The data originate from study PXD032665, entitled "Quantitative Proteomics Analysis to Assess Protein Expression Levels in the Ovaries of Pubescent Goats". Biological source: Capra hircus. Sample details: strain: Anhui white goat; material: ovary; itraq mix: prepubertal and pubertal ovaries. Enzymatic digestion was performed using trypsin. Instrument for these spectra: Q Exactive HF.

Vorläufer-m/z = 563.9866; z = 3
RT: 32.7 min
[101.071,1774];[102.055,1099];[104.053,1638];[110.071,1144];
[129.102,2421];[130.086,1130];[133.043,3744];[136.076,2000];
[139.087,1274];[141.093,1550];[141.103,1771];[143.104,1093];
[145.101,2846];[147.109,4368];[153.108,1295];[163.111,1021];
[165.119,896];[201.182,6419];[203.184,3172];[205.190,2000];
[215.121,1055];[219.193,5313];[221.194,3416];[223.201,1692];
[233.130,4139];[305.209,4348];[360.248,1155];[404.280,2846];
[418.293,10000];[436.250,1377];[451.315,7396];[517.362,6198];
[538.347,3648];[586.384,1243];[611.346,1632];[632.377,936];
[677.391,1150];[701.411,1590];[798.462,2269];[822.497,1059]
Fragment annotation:
451.315	y_1 +K(+304.21)
538.347	y_2 +S
701.411	y_3 +Y
798.462	y_4 +P
418.293	b_1 +(+304.21)-I
517.362	b_2 +V
677.391	b_3 +C(+57.02)
101.071	imm. Q
133.043	imm. C(cam)
136.076	imm. Y
305.209	cleaved tag
Candidates:
#1 (+304.21)-IVC(+57.02)SQPYSK(+304.21) | firm, 99%
Theoretical neutral mass: 1688.9381 Da
Matched intensity: 42%
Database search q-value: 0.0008
Order taken from the database: S4-Q5